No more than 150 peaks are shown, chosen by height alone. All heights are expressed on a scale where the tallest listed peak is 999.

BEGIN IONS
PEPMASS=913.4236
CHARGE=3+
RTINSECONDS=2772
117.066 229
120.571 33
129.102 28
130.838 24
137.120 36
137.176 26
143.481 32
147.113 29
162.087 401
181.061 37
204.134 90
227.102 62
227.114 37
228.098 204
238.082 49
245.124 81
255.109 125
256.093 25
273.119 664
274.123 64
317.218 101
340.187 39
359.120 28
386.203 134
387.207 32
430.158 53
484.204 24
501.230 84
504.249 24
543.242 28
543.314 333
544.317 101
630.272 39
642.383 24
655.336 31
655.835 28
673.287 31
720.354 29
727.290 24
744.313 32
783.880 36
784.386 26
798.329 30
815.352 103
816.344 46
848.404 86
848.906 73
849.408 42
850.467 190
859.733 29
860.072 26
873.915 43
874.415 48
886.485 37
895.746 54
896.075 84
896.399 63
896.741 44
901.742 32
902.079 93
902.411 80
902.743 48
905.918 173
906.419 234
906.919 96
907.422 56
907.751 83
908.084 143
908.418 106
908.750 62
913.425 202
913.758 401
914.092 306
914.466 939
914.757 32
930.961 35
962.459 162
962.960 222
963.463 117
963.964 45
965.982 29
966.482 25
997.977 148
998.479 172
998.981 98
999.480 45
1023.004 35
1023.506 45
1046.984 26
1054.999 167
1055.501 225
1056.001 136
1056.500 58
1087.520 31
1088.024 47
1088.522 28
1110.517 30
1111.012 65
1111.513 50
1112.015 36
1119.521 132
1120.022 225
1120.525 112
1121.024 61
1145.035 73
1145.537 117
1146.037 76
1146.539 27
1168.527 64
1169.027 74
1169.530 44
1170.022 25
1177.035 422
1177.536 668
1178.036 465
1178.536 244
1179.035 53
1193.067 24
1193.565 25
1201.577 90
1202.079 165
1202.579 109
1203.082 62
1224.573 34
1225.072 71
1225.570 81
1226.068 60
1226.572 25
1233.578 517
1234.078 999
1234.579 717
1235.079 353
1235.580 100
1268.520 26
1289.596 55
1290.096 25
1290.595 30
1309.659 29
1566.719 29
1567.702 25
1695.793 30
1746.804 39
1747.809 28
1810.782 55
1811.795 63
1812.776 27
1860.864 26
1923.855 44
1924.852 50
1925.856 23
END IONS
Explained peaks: 117.066 -> a1, 129.102 -> y1-H2O, 147.113 -> y1, 204.134 -> y2, 227.102 -> PE internal, 245.124 -> a2, 255.109 -> b2-H2O, 256.093 -> b2-NH3, 273.119 -> b2, 274.123 -> b2 M+1, 317.218 -> y3, 340.187 -> PEI internal, 359.120 -> DEN internal, 386.203 -> b3, 387.207 -> b3 M+1, 430.158 -> DENA internal, 484.204 -> b4-NH3, 501.230 -> b4, 543.314 -> y5, 544.317 -> y5 M+1, 630.272 -> b5, 642.383 -> y6, 655.336 -> y11 2+, 655.835 -> y11 2+ M+1, 727.290 -> b6-NH3, 744.313 -> b6, 783.880 -> y13 2+, 784.386 -> y13 2+ M+1, 798.329 -> b7-NH3, 815.352 -> b7, 848.404 -> y14 2+, 848.906 -> y14 2+ M+1, 849.408 -> y14 2+ M+2, 873.915 -> y15-CH4SO 2+, 874.415 -> y15-CH4SO 2+ M+1, 905.918 -> y15 2+, 906.419 -> y15 2+ M+1, 906.919 -> y15 2+ M+2, 907.422 -> y15 2+ M+3, 913.425 -> prec 3+, 913.758 -> prec 3+ M+1, 914.092 -> prec 3+ M+2, 962.459 -> y16 2+, 962.960 -> y16 2+ M+1, 963.463 -> y16 2+ M+2, 963.964 -> y16 2+ M+3, 965.982 -> y17-CH4SO 2+, 966.482 -> y17-CH4SO 2+ M+1, 997.977 -> y17 2+, 998.479 -> y17 2+ M+1, 998.981 -> y17 2+ M+2, 999.480 -> y17 2+ M+3, 1023.004 -> y18-CH4SO 2+, 1023.506 -> y18-CH4SO 2+ M+1, 1054.999 -> y18 2+, 1055.501 -> y18 2+ M+1, 1056.001 -> y18 2+ M+2, 1056.500 -> y18 2+ M+3, 1087.520 -> y19-CH4SO 2+, 1088.024 -> y19-CH4SO 2+ M+1, 1088.522 -> y19-CH4SO 2+ M+2, 1110.517 -> y19-H2O 2+, 1111.012 -> y19-NH3 2+, 1111.513 -> y19-NH3 2+ M+1, 1112.015 -> y19-NH3 2+ M+2, 1119.521 -> y19 2+, 1120.022 -> y19 2+ M+1, 1120.525 -> y19 2+ M+2, 1121.024 -> y19 2+ M+3, 1145.035 -> y20-CH4SO 2+, 1145.537 -> y20-CH4SO 2+ M+1, 1146.037 -> y20-CH4SO 2+ M+2, 1146.539 -> y20-CH4SO 2+ M+3, 1168.527 -> y20-NH3 2+, 1169.027 -> y20-NH3 2+ M+1, 1169.530 -> y20-NH3 2+ M+2, 1170.022 -> y20-NH3 2+ M+3, 1177.035 -> y20 2+, 1177.536 -> y20 2+ M+1, 1178.036 -> y20 2+ M+2, 1178.536 -> y20 2+ M+3, 1201.577 -> y21-CH4SO 2+, 1202.079 -> y21-CH4SO 2+ M+1, 1202.579 -> y21-CH4SO 2+ M+2, 1203.082 -> y21-CH4SO 2+ M+3, 1224.573 -> y21-H2O 2+, 1225.072 -> y21-NH3 2+, 1225.570 -> y21-NH3 2+ M+1, 1226.068 -> y21-NH3 2+ M+2, 1226.572 -> y21-NH3 2+ M+3, 1233.578 -> y21 2+, 1234.078 -> y21 2+ M+1, 1234.579 -> y21 2+ M+2, 1235.079 -> y21 2+ M+3, 1309.659 -> y11, 1695.793 -> y14
Putative peptide: (cam)-SQLDENAIDEQESYRNM(ox)VPEIGK
Estimated confidence: weak, 55%

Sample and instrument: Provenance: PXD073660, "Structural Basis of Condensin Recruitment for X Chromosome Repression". The sample material stems from Caenorhabditis elegans. The digest was prepared with trypsin. Acquisition instrument: Orbitrap Ascend.